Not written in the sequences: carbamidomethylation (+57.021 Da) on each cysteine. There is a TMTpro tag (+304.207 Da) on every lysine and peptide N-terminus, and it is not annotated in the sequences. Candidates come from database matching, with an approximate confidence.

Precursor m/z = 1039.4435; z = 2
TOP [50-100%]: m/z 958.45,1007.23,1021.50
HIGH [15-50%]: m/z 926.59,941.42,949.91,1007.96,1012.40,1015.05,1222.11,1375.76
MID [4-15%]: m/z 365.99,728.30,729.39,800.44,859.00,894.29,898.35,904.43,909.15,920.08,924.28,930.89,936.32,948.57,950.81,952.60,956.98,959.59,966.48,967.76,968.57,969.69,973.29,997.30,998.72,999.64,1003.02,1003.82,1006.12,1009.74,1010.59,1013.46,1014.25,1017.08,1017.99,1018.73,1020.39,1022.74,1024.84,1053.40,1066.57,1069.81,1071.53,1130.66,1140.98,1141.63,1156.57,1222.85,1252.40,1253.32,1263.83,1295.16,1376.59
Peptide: M[Oxidation]FSNPDNGS[Phospho]PAM[Oxidation]THR
Match confidence: highly likely, 90%
Mods: oxidation on M1, phosphorylation on S9 and oxidation on M12 | Precursor mass error: +0.3 ppm | Intensity explained: 14% | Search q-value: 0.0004 | Protein match: Electrogenic sodium bicarbonate cotransporter 1 (Slc4a4, O88343) | Neutral mass: 2076.872 Da | Residues whose order the peaks leave open: M1-N4, P5-D6, N7-S9, P10-R15
Peaks accounted for:
y6: 728.30
y6 M+1: 729.39
b4: 800.44
b14++ or y8: 952.60
y9-H3PO4: 968.57
y9-H3PO4 M+1: 969.69
b6: 1012.40
b6 M+1: 1013.46
y9: 1066.57
b9-H3PO4: 1252.40
b9-H3PO4 M+1: 1253.32

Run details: Source species: Mus musculus. Conditions of this sample: strain: Collaborative Cross strains (mixed in multiplex); material: kidney; treatment: fasted 6 hours; extract: Fe-NTA phosphopeptide enrichment; multiplexed samples: male and female mice of 58 Collaborative Cross strains plus pooled reference. Peptides were generated by digestion with trypsin. Fragmentation was done with CID. The fragment scans are low resolution (about ±0.5 m/z).